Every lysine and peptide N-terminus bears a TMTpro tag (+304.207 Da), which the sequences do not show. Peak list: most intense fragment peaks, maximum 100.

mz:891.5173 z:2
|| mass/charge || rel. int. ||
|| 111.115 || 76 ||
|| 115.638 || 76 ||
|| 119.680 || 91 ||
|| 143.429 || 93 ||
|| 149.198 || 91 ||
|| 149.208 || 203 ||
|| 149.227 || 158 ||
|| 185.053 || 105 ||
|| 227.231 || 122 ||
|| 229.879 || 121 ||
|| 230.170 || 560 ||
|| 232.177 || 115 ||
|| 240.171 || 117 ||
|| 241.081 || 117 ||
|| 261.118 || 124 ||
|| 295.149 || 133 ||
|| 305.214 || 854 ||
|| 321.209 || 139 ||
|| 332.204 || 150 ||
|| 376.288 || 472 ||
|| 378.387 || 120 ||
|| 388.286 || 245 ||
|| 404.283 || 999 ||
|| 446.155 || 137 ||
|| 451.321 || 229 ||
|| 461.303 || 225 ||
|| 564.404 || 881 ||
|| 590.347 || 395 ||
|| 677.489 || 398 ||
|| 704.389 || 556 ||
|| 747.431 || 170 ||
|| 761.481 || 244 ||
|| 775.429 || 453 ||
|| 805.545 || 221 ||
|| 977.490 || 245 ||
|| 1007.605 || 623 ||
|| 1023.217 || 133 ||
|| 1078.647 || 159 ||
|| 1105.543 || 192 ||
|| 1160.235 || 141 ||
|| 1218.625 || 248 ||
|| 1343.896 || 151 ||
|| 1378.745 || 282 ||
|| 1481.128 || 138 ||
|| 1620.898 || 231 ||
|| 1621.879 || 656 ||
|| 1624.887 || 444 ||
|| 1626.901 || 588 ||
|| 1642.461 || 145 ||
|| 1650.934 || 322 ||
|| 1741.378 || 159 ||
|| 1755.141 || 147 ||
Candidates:
1. VGENADSQIKL (98%)
Chemical formula: C65[13C]14H134N16[15N]4O25
Monoisotopic mass: 1781.0180 Da
Mass error: +1.1 ppm
Explained intensity: 56%
Cleavage: one end was not made by the enzyme
Order not shown by the fragments: D6-S7
Ions assigned: 564.404 y2; 677.489 y3; 805.545 y4; 1007.605 y6; 1078.647 y7; 1378.745 y10; 404.283 b1; 461.303 b2; 590.347 b3; 704.389 b4; 775.429 b5; 977.490 b7; 1105.543 b8; 1218.625 b9; 1650.934 b10; 376.288 a1; 747.431 a5; 761.481 internal SQIK; 305.214 tag ion

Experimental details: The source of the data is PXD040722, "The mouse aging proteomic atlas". Sample species: Mus musculus. Recorded for this sample: strain: C57BL/6J; genotype: wild type; mixed in run: ages 6, 15, 24 and 30 months. Proteins were subjected to digestion with trypsin. Instrument of acquisition: Orbitrap Fusion Lumos.